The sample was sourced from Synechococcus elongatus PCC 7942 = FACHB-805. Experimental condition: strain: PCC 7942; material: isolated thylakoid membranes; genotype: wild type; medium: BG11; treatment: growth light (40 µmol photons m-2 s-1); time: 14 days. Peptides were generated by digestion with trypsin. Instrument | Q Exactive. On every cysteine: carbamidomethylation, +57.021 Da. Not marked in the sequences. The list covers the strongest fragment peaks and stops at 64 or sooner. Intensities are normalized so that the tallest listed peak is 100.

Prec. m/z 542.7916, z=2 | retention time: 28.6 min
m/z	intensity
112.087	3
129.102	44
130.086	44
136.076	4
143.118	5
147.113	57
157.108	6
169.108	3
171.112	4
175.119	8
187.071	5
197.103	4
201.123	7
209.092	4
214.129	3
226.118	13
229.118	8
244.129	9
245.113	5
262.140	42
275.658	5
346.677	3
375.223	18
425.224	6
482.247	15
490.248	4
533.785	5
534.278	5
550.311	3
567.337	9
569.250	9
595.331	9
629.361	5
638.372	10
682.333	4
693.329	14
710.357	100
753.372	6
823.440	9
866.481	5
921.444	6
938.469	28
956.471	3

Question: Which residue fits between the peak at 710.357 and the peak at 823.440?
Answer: The interval measures 113.083 and matches leucine or isoleucine (L/I), residue mass 113.084.

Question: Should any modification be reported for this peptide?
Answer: No reportable modification.

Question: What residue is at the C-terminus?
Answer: The residue is lysine (K).

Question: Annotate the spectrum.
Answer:
147.113	y1 +K
262.140	y2 +D
375.223	y3 +L
490.248	y4 +D
214.129	b2 +RG
425.224	b4 +PN
482.247	b5 +G
595.331	b6 +L
710.357	b7 +D
823.440	b8 +L
938.469	b9 +D
129.102	y1-H2O
130.086	y1-NH3
244.129	y2-H2O
245.113	y2-NH3
197.103	b2-NH3
693.329	b7-NH3
346.677	b7-H2O 2+
921.444	b9-NH3
567.337	a6
533.785	prec-H2O 2+
534.278	prec-NH3 2+
143.118	int(GL-CO)
171.112	int(GL)
201.123	int(LD-CO)
229.118	int(LD)
112.087	Imm-R-NH3

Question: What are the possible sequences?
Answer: RGPNGLDLDK (prob. 99%)

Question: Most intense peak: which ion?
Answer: m/z 710.357 is labelled b7, which refers to the first 7 residues (RGPNGLD), charge 1+.